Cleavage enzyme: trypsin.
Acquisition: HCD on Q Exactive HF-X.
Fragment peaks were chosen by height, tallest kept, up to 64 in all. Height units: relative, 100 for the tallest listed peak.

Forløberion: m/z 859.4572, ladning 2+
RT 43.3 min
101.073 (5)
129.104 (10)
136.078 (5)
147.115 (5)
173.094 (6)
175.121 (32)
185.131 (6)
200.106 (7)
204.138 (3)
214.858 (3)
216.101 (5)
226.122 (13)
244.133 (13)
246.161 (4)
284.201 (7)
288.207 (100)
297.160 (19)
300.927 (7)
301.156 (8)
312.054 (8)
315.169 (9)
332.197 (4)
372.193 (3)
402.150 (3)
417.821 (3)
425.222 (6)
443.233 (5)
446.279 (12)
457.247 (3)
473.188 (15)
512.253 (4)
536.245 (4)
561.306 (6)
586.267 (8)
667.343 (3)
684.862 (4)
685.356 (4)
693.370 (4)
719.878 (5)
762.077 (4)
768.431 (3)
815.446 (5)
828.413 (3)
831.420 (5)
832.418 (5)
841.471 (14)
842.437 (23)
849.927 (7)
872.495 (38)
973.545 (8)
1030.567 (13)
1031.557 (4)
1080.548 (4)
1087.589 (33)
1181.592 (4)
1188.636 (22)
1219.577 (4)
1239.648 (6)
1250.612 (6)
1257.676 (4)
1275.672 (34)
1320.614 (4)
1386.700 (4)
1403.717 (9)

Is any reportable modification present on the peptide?
No modifications to list.

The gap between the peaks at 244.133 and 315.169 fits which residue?
The step is 71.036; alanine (A) has residue mass 71.037 and matches it.

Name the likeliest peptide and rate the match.
AATAQSTGGTPTLDSLAR, fairly high, 90%

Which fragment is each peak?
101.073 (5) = Q immonium
129.104 (10) = unknown
136.078 (5) = unknown
147.115 (5) = unknown
173.094 (6) = internal-AT
175.121 (32) = y1
185.131 (6) = internal-LA
200.106 (7) = internal-AQ
204.138 (3) = unknown
214.858 (3) = unknown
216.101 (5) = internal-QS
226.122 (13) = b3-H2O
244.133 (13) = b3
246.161 (4) = y2
284.201 (7) = unknown
288.207 (100) = unknown
297.160 (19) = b4-H2O
300.927 (7) = unknown
301.156 (8) = internal-TAQ
312.054 (8) = unknown
315.169 (9) = b4
332.197 (4) = unknown
372.193 (3) = internal-ATAQ
402.150 (3) = unknown
417.821 (3) = unknown
425.222 (6) = b5-H2O
443.233 (5) = b5
446.279 (12) = y4
457.247 (3) = unknown
473.188 (15) = unknown
512.253 (4) = b6-H2O
536.245 (4) = unknown
561.306 (6) = y5
586.267 (8) = unknown
667.343 (3) = unknown
684.862 (4) = unknown
685.356 (4) = unknown
693.370 (4) = y14-H2O 2+
719.878 (5) = unknown
762.077 (4) = unknown
768.431 (3) = unknown
815.446 (5) = unknown
828.413 (3) = unknown
831.420 (5) = unknown
832.418 (5) = unknown
841.471 (14) = unknown
842.437 (23) = unknown
849.927 (7) = unknown
872.495 (38) = y8
973.545 (8) = y9
1030.567 (13) = y10
1031.557 (4) = unknown
1080.548 (4) = unknown
1087.589 (33) = y11
1181.592 (4) = unknown
1188.636 (22) = y12
1219.577 (4) = unknown
1239.648 (6) = unknown
1250.612 (6) = unknown
1257.676 (4) = unknown
1275.672 (34) = y13
1320.614 (4) = unknown
1386.700 (4) = y14-NH3
1403.717 (9) = y14

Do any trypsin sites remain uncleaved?
Zero missed sites.

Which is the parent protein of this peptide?
ATP-dependent Clp protease ATP-binding subunit ClpC (CKN69_07435, A0A2R7ZQK6, Carnobacterium divergens), residues 160 to 177.

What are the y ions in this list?
y1, y2, y4, y5, y8, y9, y10, y11, y12, y13 and y14.

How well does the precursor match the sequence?
The calculated value is m/z 859.4394, and the resulting error is +20.7 ppm.